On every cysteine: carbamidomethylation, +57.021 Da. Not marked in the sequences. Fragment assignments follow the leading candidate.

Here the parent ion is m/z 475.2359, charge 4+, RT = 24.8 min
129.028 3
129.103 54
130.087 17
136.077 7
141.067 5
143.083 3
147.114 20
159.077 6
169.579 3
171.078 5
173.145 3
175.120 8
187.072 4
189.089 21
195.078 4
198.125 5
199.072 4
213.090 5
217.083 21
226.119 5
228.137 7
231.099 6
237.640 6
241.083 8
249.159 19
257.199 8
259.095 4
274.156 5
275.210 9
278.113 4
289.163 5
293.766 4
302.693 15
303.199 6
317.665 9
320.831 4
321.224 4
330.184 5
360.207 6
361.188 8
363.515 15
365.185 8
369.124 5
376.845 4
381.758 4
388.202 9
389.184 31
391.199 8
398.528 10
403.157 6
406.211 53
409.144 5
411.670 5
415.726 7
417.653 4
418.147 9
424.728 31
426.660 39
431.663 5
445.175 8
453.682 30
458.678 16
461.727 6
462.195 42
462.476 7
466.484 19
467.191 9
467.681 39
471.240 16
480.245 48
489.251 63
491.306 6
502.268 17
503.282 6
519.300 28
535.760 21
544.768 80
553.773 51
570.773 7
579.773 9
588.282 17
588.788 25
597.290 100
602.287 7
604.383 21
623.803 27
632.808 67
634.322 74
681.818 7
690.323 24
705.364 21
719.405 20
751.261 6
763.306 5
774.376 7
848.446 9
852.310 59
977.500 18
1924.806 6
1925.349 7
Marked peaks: 147.114 y1 | 275.210 y2 | 604.383 y5 | 302.693 y5 2+ | 719.405 y6 | 360.207 y6 2+ | 848.446 y7 | 424.728 y7 2+ | 977.500 y8 | 489.251 y8 2+ | 553.773 y9 2+ | 597.290 y10 2+ | 398.528 y10 3+ | 632.808 y11 2+ | 690.323 y12 2+ | 406.211 b3 | 519.300 b4 | 634.322 b5 | 317.665 b5 2+ | 705.364 b6 | 129.103 y1-H2O | 130.087 y1-NH3 | 257.199 y2-H2O | 415.726 y7-H2O 2+ | 480.245 y8-H2O 2+ | 544.768 y9-H2O 2+ | 588.282 y10-H2O 2+ | 623.803 y11-H2O 2+ | 681.818 y12-NH3 2+ | 274.156 b2-H2O | 388.202 b3-H2O | 389.184 b3-NH3 | 502.268 b4-NH3 | 774.376 b7-H2O | 141.067 int AS-H2O | 159.077 int AS | 187.072 int DA | 189.089 int SE-CO | 199.072 int SE-H2O | 217.083 int SE | 228.137 int NL | 231.099 int EE-CO | 241.083 int EE-H2O | 259.095 int EE | 278.113 int YN | 391.199 int YNL | 136.077 imm. Y
Best candidate: KYNLDASEEEDSNKKK
Match probability: 0.99
Mass error: +4.2 ppm; Explained intensity: 66%; Backbone bonds with an ion: 11 of 15; Species: Homo sapiens; Neutral mass: 1896.914 Da; Residues whose order the peaks leave open: K1-N3, S12-K14

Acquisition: The sample comes from Homo sapiens. The fragmentation method was HCD.